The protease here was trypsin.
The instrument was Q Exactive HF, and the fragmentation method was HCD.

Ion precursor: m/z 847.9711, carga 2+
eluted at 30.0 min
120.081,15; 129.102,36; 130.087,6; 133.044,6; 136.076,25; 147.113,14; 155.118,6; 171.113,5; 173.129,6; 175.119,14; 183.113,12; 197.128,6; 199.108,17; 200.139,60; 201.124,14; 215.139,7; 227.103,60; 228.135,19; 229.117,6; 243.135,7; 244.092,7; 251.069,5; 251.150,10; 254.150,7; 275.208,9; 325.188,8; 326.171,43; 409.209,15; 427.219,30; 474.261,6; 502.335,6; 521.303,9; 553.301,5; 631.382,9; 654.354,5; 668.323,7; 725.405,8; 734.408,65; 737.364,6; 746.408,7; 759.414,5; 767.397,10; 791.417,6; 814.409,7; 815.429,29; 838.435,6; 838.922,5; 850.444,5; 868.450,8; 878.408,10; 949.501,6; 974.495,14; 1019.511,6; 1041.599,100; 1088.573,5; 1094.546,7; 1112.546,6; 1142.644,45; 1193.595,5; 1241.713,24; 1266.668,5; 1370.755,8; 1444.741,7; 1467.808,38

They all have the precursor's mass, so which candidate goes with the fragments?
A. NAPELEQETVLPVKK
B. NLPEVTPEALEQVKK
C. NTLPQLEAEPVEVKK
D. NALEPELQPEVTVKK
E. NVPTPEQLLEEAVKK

The answer is B.

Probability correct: 0.99
Explained peaks:
147.113  y1
275.208  y2
502.335  y4
631.382  y5
1041.599  y9
521.303  y9^2
1142.644  y10
1241.713  y11
1370.755  y12
1467.808  y13
734.408  y13^2
228.135  b2
325.188  b3
553.301  b5
129.102  y1-H2O
130.087  y1-NH3
725.405  y13-H2O^2
200.139  a2
171.113  internal-TP-CO
173.129  internal-VT-CO
183.113  internal-VT-H2O
199.108  internal-TP
201.124  internal-VT
215.139  internal-LE-CO
227.103  internal-PE
229.117  internal-EV
243.135  internal-LE
326.171  internal-PEV
427.219  internal-PEVT
668.323  internal-PEALEQ